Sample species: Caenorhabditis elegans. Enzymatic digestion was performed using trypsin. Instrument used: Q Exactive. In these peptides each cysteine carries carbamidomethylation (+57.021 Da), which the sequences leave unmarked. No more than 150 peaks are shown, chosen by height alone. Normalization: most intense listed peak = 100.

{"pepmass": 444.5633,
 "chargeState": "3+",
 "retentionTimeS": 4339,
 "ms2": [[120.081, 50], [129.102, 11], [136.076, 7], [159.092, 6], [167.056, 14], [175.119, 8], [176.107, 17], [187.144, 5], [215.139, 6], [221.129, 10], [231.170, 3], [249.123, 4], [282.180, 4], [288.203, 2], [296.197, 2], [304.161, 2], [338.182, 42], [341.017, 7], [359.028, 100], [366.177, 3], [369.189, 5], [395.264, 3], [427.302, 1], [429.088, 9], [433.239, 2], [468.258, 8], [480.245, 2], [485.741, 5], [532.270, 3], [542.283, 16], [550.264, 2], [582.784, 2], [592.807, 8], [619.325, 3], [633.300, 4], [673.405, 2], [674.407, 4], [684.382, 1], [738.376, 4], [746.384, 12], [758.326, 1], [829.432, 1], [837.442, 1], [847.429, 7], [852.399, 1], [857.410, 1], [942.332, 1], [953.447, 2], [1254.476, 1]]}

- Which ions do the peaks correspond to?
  {"120.08": "F immonium", "136.08": "Y immonium", "175.12": "y1", "221.13": "a2", "249.12": "b2", "338.18": "y2", "369.19": "RPD internal", "485.74": "y7^2", "542.28": "y8^2", "550.26": "y4", "592.81": "y9^2", "852.40": "y6-NH3", "953.45": "y7-NH3"}

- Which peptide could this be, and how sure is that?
  FTLTYRPDYR, firm, 99%

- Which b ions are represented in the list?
  b2.

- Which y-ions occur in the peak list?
  y1, y2, y4, y7, y8 and y9.

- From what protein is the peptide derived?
  IgGFc_binding domain-containing protein (C12D12.1, H2KYQ3), residues 58 to 67.